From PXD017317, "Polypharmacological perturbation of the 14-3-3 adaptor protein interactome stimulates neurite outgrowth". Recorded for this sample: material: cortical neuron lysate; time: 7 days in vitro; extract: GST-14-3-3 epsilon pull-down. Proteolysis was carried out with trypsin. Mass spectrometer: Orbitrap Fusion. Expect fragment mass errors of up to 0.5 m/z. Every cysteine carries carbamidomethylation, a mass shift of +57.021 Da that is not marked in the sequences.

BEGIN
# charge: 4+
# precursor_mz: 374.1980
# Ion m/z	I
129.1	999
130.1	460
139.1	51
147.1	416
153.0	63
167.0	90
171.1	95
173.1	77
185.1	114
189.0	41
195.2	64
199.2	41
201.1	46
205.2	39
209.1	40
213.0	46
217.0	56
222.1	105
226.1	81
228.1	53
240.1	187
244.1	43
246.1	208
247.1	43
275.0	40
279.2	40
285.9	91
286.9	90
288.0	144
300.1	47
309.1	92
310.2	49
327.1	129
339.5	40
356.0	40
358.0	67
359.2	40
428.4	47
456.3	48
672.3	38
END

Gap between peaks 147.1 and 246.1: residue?
gap=99.0; residue=valine (V); residue mass=99.1

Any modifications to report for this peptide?
No, nothing to report.

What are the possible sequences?
EKSETDKETSLVK
Certainty: 0.99

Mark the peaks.
y1-18	129.1
y1	147.1
y2-18	228.1
b2-18	240.1
y2	246.1
b5^2	288.0
b3-18	327.1
b6-18	672.3

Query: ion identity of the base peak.
The peak at m/z 129.1 belongs to y1-18, i.e. the last residue (K), charge 1+ after loss of water.

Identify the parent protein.
Centrosomal protein 170 (Cep170, A0A0G2K315), residues 784 to 796; it is shared, with other genes numbering 1.

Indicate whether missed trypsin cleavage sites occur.
The number of missed sites is 2: after K2 and K7.